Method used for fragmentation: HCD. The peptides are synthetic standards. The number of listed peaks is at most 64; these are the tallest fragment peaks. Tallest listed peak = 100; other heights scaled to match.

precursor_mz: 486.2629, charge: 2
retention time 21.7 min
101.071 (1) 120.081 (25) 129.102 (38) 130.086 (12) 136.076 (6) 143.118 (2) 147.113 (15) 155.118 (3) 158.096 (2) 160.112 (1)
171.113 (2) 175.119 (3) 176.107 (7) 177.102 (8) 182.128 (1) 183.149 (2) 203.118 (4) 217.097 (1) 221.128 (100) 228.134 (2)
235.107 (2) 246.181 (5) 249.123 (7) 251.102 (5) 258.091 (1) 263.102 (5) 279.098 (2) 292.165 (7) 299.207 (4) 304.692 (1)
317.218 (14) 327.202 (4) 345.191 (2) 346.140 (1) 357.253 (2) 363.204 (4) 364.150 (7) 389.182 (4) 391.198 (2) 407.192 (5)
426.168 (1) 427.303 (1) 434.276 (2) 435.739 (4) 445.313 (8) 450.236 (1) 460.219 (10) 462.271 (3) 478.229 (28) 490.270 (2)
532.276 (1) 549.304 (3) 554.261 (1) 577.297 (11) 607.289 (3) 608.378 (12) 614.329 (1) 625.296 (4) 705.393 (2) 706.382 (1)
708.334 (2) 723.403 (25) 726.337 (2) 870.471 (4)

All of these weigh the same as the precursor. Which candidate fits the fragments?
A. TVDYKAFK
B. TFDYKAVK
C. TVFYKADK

TFDYKAVK (B). How many b and y ions does each candidate match? 3 for A, 11 for B and 3 for C.

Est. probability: 0.99
Fragment annotation: Imm-F at 120.08; y1-H2O at 129.10; y1-NH3 at 130.09; Imm-Y at 136.08; AV-CO internal at 143.12; y1 at 147.11; AV internal at 171.11; a2 at 221.13; FD-CO internal at 235.11; y2 at 246.18; b2 at 249.12; DY-CO internal at 251.10; FD internal at 263.10; DY internal at 279.10; YK internal at 292.17; y3-H2O at 299.21; y5++ at 304.69; y3 at 317.22; b3-H2O at 346.14; YKA internal at 363.20; b3 at 364.15; DYK internal at 407.19; FDY internal at 426.17; y4-H2O at 427.30; y7++ at 435.74; y4 at 445.31; YKAV internal at 462.27; DYKA internal at 478.23; FDYK internal at 554.26; y5 at 608.38; y6-H2O at 705.39; y6-NH3 at 706.38; b6-H2O at 708.33; y6 at 723.40; y7 at 870.47